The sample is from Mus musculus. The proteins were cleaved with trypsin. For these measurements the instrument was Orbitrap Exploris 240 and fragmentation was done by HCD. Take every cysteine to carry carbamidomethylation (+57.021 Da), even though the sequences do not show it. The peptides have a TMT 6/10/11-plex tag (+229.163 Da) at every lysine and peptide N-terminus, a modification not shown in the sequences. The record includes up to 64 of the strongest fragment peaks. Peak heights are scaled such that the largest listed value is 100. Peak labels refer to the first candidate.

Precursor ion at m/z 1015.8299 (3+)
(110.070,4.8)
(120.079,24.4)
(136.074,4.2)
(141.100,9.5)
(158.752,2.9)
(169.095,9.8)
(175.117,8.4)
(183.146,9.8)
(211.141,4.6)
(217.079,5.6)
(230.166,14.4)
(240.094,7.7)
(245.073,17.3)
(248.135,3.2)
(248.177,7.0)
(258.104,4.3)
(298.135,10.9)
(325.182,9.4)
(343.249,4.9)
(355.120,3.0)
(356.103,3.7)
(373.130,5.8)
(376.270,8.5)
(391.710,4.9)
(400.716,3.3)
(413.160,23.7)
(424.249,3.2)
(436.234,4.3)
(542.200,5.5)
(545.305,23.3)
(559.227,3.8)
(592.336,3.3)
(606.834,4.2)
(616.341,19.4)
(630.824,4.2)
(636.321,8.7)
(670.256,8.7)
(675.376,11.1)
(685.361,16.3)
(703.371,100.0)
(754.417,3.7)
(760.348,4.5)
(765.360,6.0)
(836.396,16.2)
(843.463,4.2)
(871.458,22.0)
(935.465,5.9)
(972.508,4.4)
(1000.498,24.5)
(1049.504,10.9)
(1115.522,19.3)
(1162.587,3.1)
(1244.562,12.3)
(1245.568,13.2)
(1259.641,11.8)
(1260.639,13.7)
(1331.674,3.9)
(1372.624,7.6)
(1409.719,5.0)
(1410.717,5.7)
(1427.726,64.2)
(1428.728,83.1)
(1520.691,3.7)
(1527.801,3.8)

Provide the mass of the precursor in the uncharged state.
3044.468 Da, where the mass equals 3 times (m/z − 1.00728).

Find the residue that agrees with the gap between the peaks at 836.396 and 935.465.
Gap: 99.069 | Match: valine (V) | Residue mass: 99.068

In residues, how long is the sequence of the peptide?
The peptide has 27 residues.

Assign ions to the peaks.
y1 at 175.12; y6 at 636.32; y7 at 765.36; y8 at 836.40; y9 at 935.47; y10 at 1049.50; y11 at 1162.59; y12 at 1259.64; y14 at 1427.73; b1 at 343.25; b3 at 545.31; b4 at 616.34; b5 at 703.37; b7 at 871.46; b8 at 1000.50; b9 at 1115.52; b10 at 1244.56; b11 at 1372.62; y14-H2O at 1409.72; b5-H2O at 685.36; a5 at 675.38; a7 at 843.46; a8 at 972.51; int(PA-CO) at 141.10; int(PA) at 169.10; int(PL-CO) at 183.15; int(PL) at 211.14; int(ED-CO) at 217.08; int(EQ-H2O) at 240.09; int(ED) at 245.07; int(EQ) at 258.10; int(PAE) at 298.14; int(PLN) at 325.18; int(DEQ-H2O) at 355.12; int(DEQ) at 373.13; int(PAED) at 413.16; int(PLNV) at 424.25; int(PAEDE) at 542.20; int(PAPLNV) at 592.34; int(PAEDEQ) at 670.26; imm F at 120.08; intact tag at 230.17; b10 M+1 at 1245.57; y12 M+1 at 1260.64; y14-H2O M+1 at 1410.72; y14 M+1 at 1428.73

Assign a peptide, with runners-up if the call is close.
LSDASPAEDEQFVPAPLNVAETSSSVR
Confidence: 0.99

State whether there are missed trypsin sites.
Count: 0.

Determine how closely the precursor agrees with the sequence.
theoretical_mz=1015.8453; error=-15.2 ppm.